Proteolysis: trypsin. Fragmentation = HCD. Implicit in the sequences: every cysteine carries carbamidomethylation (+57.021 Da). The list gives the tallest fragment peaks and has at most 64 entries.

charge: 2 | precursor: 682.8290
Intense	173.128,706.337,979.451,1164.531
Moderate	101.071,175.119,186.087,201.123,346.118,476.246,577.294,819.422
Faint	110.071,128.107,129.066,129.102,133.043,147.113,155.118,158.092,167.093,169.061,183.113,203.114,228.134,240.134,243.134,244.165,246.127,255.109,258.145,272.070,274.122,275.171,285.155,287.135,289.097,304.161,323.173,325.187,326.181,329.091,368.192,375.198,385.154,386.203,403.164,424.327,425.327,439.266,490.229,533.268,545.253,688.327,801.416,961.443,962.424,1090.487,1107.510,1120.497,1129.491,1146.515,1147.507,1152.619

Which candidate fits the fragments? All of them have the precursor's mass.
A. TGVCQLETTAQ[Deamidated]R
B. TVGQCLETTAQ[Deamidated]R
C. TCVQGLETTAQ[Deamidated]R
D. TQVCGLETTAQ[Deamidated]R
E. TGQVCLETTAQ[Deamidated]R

Chosen: B (TVGQCLETTAQ[Deamidated]R). The b and y ions that match come to 9 for A, 14 for B, 7 for C, 7 for D and 11 for E.

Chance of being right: 0.99
Assigned peaks:
175.119: y1
304.161: y2
375.198: y3
476.246: y4
577.294: y5
706.337: y6
819.422: y7
979.451: y8
490.229: y8^2
1107.510: y9
1164.531: y10
201.123: b2
258.145: b3
386.203: b4
158.092: y1-NH3
287.135: y2-NH3
688.327: y6-H2O
801.416: y7-H2O
961.443: y8-H2O
962.424: y8-NH3
1090.487: y9-NH3
545.253: y9-H2O^2
1146.515: y10-H2O
1147.507: y10-NH3
183.113: b2-H2O
240.134: b3-H2O
368.192: b4-H2O
173.128: a2
186.087: internal GQ
243.134: internal LE
246.127: internal CL-CO
274.122: internal CL
285.155: internal VGQ
289.097: internal QC
346.118: internal GQC
385.154: internal CLE-H2O
403.164: internal CLE
101.071: imm Q
133.043: imm C(cam)